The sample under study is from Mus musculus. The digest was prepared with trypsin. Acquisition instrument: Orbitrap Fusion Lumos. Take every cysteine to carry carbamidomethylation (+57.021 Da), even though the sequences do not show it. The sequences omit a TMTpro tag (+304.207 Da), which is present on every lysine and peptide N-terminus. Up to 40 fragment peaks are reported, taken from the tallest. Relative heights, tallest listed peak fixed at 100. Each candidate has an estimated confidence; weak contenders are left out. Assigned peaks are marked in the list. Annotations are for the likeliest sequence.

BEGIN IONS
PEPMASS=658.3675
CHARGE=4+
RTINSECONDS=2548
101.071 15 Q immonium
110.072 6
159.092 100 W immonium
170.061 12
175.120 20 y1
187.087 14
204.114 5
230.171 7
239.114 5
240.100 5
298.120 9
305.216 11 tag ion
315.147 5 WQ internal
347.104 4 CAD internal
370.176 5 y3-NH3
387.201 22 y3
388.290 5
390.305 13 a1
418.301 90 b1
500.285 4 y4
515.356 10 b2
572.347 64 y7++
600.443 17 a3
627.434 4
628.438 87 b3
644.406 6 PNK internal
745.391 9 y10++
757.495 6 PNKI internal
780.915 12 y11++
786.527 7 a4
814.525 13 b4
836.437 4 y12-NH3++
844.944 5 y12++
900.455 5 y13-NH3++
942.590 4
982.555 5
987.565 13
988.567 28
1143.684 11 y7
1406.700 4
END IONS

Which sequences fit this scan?
LPLWQQACADPNKIPDR [very strong, 99%]

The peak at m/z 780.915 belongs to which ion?
The ion y11++ accounts for m/z 780.915: the last 11 residues (ACADPNKIPDR), charge 2+.

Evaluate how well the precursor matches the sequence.
The error is +4.3 ppm, given a calculated m/z of 658.3647.